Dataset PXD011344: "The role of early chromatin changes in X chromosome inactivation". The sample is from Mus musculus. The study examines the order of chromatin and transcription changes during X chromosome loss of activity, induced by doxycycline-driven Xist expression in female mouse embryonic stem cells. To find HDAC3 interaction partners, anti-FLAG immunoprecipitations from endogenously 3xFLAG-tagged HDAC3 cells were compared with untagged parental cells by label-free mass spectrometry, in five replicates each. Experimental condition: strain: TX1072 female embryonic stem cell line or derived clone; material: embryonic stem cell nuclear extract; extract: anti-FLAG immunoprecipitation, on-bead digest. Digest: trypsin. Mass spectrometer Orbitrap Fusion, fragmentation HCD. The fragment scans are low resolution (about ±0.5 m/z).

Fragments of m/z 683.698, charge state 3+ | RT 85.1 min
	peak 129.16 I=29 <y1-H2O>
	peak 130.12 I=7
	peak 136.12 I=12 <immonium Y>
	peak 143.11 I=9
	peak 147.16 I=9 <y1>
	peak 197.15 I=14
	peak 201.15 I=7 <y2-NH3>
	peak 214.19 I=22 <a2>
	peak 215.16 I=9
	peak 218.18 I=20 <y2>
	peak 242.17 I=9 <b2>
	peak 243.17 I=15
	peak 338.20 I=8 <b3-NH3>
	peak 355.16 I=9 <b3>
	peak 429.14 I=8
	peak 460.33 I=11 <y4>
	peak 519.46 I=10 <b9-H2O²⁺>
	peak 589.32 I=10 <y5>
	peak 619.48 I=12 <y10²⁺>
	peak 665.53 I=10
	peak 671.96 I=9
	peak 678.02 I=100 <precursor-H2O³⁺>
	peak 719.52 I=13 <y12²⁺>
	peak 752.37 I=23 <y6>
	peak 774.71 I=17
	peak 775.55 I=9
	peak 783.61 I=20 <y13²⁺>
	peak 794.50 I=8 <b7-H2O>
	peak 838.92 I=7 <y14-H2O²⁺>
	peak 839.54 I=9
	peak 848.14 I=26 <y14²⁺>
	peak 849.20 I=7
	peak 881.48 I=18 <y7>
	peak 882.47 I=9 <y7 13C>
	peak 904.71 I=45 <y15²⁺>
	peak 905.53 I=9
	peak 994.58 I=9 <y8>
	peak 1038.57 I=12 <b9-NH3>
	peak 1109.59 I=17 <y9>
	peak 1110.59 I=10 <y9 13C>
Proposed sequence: QLLEQSLKDLEYELEAK [99%]
PTMs: none
Chemical formula: C91H149N21O32
Monoisotopic mass: 2048.0678 Da
Order taken from the database: Q1-L2, S6-L7, L14-E15